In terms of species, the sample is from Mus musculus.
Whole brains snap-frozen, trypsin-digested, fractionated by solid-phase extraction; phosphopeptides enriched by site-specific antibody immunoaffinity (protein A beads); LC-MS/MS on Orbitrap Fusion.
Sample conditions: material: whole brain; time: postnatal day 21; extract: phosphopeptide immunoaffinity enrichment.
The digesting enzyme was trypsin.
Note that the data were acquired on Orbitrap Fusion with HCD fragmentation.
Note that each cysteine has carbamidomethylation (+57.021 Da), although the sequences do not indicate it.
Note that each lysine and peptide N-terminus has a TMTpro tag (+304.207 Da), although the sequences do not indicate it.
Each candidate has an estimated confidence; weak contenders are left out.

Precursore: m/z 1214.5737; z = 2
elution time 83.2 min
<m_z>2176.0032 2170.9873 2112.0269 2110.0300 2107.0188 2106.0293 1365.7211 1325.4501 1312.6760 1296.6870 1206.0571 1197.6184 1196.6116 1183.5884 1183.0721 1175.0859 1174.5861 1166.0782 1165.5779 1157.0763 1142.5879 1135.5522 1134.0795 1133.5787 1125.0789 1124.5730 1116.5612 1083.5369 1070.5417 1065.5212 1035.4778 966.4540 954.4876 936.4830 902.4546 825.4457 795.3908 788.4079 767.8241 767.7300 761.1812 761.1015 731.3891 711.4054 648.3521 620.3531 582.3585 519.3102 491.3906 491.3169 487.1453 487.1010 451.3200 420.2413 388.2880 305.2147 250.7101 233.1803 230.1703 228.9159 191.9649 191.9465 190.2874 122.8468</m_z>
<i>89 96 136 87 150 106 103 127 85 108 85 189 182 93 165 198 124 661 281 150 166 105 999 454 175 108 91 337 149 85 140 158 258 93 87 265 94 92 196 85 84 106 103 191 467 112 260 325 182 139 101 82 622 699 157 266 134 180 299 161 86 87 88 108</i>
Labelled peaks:
- 451.3200: y1
- 582.3585: y2
- 711.4054: y3
- 825.4457: y4
- 954.4876: y5
- 1083.5369: y6
- 1196.6116: y7
- 420.2413: b1
- 519.3102: b2
- 648.3521: b3
- 795.3908: b4
- 966.4540: b6
- 936.4830: y5-H2O
- 1065.5212: y6-H2O
- 731.3891: b4-CH4SO
- 788.4079: b5-CH4SO
- 902.4546: b6-CH4SO
- 1035.4778: b7-H3PO4
- 491.3169: a2
- 620.3531: a3
- 1165.5779: p-H3PO4²⁺
- 1206.0571: p-NH3²⁺
- 305.2147: whole tag
- 1166.0782: p-H3PO4²⁺ isotope
- 1197.6184: y7 isotope
Hits:
1. DVEM[Oxidation]GNS[Phospho]VIEENEMK (confidence 99%)
Modifications: oxidation on M4 and phosphorylation on S7 | Calculated monoisotopic mass: 2427.1196 Da | Backbone bonds with an ion: 12 of 14 | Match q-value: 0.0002 | Taxon: Mus musculus